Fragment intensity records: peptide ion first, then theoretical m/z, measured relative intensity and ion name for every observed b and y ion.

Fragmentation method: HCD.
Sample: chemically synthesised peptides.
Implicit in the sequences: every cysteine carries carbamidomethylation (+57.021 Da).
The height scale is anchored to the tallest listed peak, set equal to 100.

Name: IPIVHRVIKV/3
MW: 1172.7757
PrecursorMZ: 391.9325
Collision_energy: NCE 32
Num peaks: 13
118.086 74 y(1)
211.144 72 b(2)
246.181 38 y(2)
376.250 46 y(6)^2
408.266 17 b(7)^2
425.785 49 y(7)^2
482.327 34 y(8)^2
530.853 30 y(9)^2
614.435 19 y(5)
751.494 90 y(6)
815.525 17 b(7)
850.562 100 y(7)
963.646 20 y(8)

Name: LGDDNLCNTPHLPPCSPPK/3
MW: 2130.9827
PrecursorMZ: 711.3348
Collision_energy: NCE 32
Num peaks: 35
147.113 4 y(1)
171.113 17 b(2)
244.166 11 y(2)
286.140 9 b(3)
341.218 47 y(3)
391.697 8 y(7)^2
401.167 11 b(4)
428.250 8 y(4)
515.210 7 b(5)
516.768 4 y(9)^2
565.295 11 y(10)^2
588.281 2 y(5)
615.819 3 y(11)^2
619.267 5 b(11)^2
628.294 2 b(6)
672.840 5 y(12)^2
675.809 1 b(12)^2
685.334 10 y(6)
724.335 2 b(13)^2
752.855 28 y(13)^2
782.387 100 y(7)
809.397 14 y(14)^2
866.419 11 y(15)^2
895.471 12 y(8)
923.932 6 y(16)^2
944.919 1 b(17)^2
981.446 8 y(17)^2
1009.957 18 y(18)^2
1032.530 3 y(9)
1129.582 20 y(10)
1230.630 2 y(11)
1237.527 9 b(11)
1344.673 2 y(12)
1350.611 1 b(12)
1504.703 3 y(13)

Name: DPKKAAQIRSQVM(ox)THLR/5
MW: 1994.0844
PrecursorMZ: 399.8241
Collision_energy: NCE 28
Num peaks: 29
175.119 31 y(1)
213.087 5 b(2)
213.135 19 y(3)^2
263.658 9 y(4)^2
270.661 3 b(5)^2
288.203 100 y(2)
337.176 15 y(5)^2
381.873 12 y(9)^3
386.710 11 y(6)^2
408.567 6 b(11)^3
419.568 67 y(10)^3
425.262 47 y(3)
426.751 9 b(8)^2
441.589 10 b(12)^3
462.254 62 y(11)^3
485.933 26 y(12)^3
509.612 34 y(13)^3
526.310 49 y(4)
540.314 7 b(5)
552.310 71 y(14)^3
572.306 9 y(9)^2
595.009 17 y(15)^3
612.346 8 b(11)^2
628.848 15 y(10)^2
661.881 6 b(12)^2
673.345 9 y(5)
692.878 13 y(11)^2
728.396 9 y(12)^2
763.915 14 y(13)^2

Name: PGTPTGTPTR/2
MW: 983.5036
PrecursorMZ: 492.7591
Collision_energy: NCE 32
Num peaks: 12
155.081 48 b(2)
175.119 19 y(1)
256.129 51 b(3)
276.167 7 y(2)
365.198 36 y(7)^2
373.219 8 y(3)
415.722 6 y(8)^2
531.289 19 y(5)
632.336 21 y(6)
729.389 100 y(7)
830.437 6 y(8)
887.458 34 y(9)